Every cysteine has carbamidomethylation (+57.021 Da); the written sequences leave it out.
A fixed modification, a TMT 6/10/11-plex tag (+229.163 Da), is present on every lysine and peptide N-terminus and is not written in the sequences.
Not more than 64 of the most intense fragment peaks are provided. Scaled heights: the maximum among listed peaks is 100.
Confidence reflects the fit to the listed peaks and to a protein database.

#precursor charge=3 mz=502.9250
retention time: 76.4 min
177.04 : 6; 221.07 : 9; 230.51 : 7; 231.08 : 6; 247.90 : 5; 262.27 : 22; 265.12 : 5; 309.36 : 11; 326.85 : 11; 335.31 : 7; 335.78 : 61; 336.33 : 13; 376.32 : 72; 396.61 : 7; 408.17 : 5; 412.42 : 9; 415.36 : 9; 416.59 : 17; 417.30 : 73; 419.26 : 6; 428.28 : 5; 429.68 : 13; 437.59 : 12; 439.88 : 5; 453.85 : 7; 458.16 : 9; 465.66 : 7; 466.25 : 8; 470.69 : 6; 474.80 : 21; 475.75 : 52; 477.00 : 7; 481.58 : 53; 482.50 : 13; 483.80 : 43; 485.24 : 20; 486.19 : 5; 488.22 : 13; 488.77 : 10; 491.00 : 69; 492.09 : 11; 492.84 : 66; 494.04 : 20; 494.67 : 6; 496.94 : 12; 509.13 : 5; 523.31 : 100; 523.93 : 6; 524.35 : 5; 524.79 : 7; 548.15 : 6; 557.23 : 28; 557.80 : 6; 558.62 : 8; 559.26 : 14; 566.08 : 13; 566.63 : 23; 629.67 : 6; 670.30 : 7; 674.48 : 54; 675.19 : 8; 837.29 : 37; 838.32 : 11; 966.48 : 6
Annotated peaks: 262.27 y2²⁺, 335.78 y3²⁺, 376.32 y1, 417.30 y4²⁺, 419.26 b5²⁺, 458.16 b2, 474.80 y5²⁺, 483.80 b6-H2O²⁺, 492.84 b6²⁺, 496.94 parent-H2O³⁺, 523.31 y2, 557.23 b7-H2O²⁺, 559.26 b3, 566.63 b7²⁺, 670.30 y3, 674.48 b4, 837.29 b5, 838.32 b5 13C, 966.48 b6-H2O
Assignment: DLTDYM(+15.99)M(+15.99)K
Chance of being right: 0.98
Modified residues: oxidation on M6 and oxidation on M7; Matched intensity: 55%; Bonds covered: 6 of 7; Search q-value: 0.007

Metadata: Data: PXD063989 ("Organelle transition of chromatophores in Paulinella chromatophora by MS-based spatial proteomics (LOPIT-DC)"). The sample was prepared from Paulinella chromatophora. Recorded for this sample: material: cells; channels: 10 differential centrifugation fractions plus whole cell lysate. Proteolysis: trypsin. For these measurements the instrument was Orbitrap Fusion Lumos and fragmentation was done by CID. Low-resolution MS/MS; allow 0.5 m/z on fragment masses.